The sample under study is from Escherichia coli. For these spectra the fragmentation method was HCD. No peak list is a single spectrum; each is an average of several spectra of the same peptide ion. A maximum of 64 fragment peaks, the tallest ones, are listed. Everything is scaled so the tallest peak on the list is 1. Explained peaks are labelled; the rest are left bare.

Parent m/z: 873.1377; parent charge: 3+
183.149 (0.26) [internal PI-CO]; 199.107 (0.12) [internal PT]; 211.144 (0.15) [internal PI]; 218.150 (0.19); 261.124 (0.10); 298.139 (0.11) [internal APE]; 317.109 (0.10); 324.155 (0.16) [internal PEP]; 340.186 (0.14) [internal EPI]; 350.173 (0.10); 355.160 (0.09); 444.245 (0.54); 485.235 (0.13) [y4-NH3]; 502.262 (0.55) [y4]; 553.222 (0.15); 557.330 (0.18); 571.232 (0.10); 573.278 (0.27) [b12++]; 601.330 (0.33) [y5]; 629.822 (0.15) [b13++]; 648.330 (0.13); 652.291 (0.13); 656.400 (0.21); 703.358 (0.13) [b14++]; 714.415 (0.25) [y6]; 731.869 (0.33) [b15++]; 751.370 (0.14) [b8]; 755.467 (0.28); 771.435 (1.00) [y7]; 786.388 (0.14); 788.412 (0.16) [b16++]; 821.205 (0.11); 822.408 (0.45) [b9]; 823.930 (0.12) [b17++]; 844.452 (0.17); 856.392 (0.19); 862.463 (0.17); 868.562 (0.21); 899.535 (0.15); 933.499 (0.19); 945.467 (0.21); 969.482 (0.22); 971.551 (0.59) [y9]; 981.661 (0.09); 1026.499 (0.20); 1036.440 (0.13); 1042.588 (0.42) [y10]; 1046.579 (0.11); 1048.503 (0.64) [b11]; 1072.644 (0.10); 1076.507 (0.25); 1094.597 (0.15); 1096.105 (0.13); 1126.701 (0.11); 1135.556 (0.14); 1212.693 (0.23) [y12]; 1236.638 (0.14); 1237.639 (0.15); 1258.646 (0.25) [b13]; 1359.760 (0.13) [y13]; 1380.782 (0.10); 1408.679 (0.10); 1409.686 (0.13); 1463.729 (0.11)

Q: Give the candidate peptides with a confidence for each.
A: LAGGHSIDAPEPIFGLAVTGIVPTER, firm

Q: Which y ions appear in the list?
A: y4, y5, y6, y7, y9, y10, y12 and y13.

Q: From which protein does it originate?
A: Selenide, water dikinase (selD, P16456), residues 136 to 161.

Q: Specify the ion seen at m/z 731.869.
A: The peak at m/z 731.869 is b15++: the first 15 residues (LAGGHSIDAPEPIFG), charge 2+.